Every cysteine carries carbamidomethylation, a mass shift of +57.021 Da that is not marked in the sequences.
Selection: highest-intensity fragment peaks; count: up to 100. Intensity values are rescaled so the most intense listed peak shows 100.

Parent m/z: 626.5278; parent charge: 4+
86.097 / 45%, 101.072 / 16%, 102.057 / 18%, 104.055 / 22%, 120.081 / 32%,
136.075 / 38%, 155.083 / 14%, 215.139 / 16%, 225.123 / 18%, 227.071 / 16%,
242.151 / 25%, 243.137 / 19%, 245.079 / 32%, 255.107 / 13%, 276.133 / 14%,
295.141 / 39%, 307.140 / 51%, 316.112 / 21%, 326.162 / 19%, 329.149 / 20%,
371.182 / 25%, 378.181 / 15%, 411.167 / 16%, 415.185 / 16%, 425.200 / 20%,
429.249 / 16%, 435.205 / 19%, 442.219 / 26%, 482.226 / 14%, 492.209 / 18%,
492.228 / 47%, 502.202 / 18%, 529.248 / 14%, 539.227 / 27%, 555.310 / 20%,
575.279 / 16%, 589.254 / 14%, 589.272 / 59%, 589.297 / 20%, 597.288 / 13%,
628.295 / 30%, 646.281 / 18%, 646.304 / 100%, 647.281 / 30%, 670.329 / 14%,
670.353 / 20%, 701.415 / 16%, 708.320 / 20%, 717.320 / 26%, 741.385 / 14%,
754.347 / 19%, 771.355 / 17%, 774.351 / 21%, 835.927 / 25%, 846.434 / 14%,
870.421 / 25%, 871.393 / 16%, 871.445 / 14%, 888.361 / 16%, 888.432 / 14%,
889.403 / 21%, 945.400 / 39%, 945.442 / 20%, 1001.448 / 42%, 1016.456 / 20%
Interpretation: LQEALDAEMLEDEAGGGGAGPGGACK
Probability correct: 0.99
Also possible: -
Modifications: only the fixed ones | Formula: C101H163N29O41S2 | Explained intensity: 42% | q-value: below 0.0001 | Neutral mass: 2502.082 Da | Stretches of unproven order: L1-Q2, E3-L5, L10-E13, A14-G17, G18-A19, C25-K26
Labelled peaks: 86.097 immonium L/I, 104.055 immonium M, 155.083 GP internal, 225.123 b2-NH3+, 242.151 b2+, 295.141 y6++, 307.140 y2+, 316.112 DAE internal, 378.181 y3+, 425.200 b4-NH3+, 435.205 y4+, 492.228 y5+, 555.310 b5+, 589.272 y6+, 646.304 y7+, 670.329 b6+, 741.385 b7+, 774.351 y9+, 870.421 b8+, 1001.448 b9+, 1016.456 y13+

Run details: Origin (species): Homo sapiens. Sample conditions: material: induced pluripotent stem cells; strain: 32R1-P32. The protein sample was treated with trypsin for digestion. Spectra from TripleTOF 5600.